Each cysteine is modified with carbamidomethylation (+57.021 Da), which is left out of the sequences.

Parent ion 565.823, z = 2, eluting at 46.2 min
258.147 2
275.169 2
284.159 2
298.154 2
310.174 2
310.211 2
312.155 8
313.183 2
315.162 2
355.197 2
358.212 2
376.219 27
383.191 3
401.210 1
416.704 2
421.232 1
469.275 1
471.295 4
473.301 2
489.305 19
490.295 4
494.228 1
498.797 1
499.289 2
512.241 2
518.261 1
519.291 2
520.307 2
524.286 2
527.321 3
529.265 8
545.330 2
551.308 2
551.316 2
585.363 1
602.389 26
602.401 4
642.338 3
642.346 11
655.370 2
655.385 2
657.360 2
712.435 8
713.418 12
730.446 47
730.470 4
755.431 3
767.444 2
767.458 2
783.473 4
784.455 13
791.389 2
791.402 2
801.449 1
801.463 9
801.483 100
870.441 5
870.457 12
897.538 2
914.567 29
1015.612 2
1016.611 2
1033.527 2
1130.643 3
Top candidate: N[Deamidated]TIAQILTQK
How sure: 99%
Modifications: deamidation on N1
Monoisotopic mass: 1129.6343 Da
Matched intensity: 77%
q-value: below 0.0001
Protein match: Alpha/beta hydrolase (D1632_03905, A0A3M7LG72)
Protein's organism: Chryseobacterium nematophagum
Precursor neutral mass: 1129.631 Da
Peak annotations: 258.147 -> y2-NH3, 275.169 -> y2, 312.155 -> b3-H2O, 358.212 -> y3-H2O, 376.219 -> y3, 383.191 -> b4-H2O, 471.295 -> y4-H2O, 489.305 -> y4, 512.241 -> b5-NH3, 529.265 -> b5, 585.363 -> y5-NH3, 602.389 -> y5, 642.346 -> b6, 712.435 -> y6-H2O, 713.418 -> y6-NH3, 730.446 -> y6, 755.431 -> b7, 783.473 -> y7-H2O, 784.455 -> y7-NH3, 801.483 -> y7, 897.538 -> y8-NH3, 914.567 -> y8, 1015.612 -> y9, 1130.643 -> precursor

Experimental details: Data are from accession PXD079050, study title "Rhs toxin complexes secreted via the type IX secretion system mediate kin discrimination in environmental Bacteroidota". Source species: Chryseobacterium nematophagum. The sample: material: culture supernatant (secreted proteins); genotype: wild type; time: overnight culture; extract: TCA precipitation. Protein digestion was performed with trypsin. Instrument of acquisition: timsTOF HT.